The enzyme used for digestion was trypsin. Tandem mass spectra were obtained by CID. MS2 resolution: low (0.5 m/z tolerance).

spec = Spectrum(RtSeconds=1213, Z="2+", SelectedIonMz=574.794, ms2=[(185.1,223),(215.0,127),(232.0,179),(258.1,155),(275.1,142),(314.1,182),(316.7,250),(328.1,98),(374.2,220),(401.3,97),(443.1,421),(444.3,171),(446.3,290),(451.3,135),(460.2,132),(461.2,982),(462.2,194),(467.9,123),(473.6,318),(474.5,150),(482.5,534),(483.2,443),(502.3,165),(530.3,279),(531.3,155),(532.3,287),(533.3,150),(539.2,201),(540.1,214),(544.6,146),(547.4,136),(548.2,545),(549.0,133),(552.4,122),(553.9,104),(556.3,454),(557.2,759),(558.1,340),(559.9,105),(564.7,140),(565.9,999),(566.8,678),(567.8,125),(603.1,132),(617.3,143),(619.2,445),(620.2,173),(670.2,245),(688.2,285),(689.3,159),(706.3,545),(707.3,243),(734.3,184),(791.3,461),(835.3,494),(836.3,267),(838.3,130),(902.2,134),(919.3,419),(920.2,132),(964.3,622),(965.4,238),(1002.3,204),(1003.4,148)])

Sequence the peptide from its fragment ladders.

The precursor, m/z 574.794 with charge state 2+, has neutral mass 1147.573 Da.

y-ion series, C-terminus onward, starting at 19.018 (water plus a proton):
y2 275.1: +256.1 = maybe K/Q + K/Q
y3 374.2: +99.1 = V
y4 461.2: +87.0 = S
y5 532.3: +71.1 = A
y6 619.2: +86.9 = S
y7 706.3: +87.1 = S
y8 835.3: +129.0 = E
y9 964.3: +129.0 = E
Beyond the last y ion, up to the whole peptide (MH+): 184.3 = perhaps A + L/I, or P + S (order unknown)

Reading the b ions from the N-terminus, with a proton (1.007) as the start:
b2 185.1: +184.1 = perhaps A + L/I, or P + S (order unknown)
b3 314.1: +129.0 = E
b4 443.1: +129.0 = E
b6 617.3: +174.2 = maybe S + S
b7 688.2: +70.9 = A
b? 1002.3: +314.1 = perhaps K/Q + W (order unknown)
Gap between the last b ion and the whole peptide (MH+, less water): 128.3 = K/Q

Given the precursor mass, the b ion at 1002.3 and the y ion at 275.1 break bonds that are 127.8 apart: K/Q

These singly charged ions give only part of the sequence: (184.1 Da)EESSASV(K/Q)(K/Q).

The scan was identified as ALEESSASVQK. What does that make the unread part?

AL accounts for the 184.1 gap (calc. 184.121).
Total: 1147.572 Da calculated, 1147.573 Da from the precursor.

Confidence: near certain, 99%
Labelled peaks:
mz,ion
565.9,p-18^2+
461.2,y4
964.3,y9
706.3,y7
835.3,y8
619.2,y6
443.1,b4
532.3,y5
688.2,b7
530.3,b5 or y10-18^2+
836.3,y8 13C
670.2,b7-18
707.3,y7 13C
965.4,y9 13C
185.1,b2
374.2,y3
1002.3,b10
539.2,y10^2+
462.2,y4 13C
314.1,b3
620.2,y6 13C
258.1,y2-17
1003.4,b10 13C
617.3,b6
275.1,y2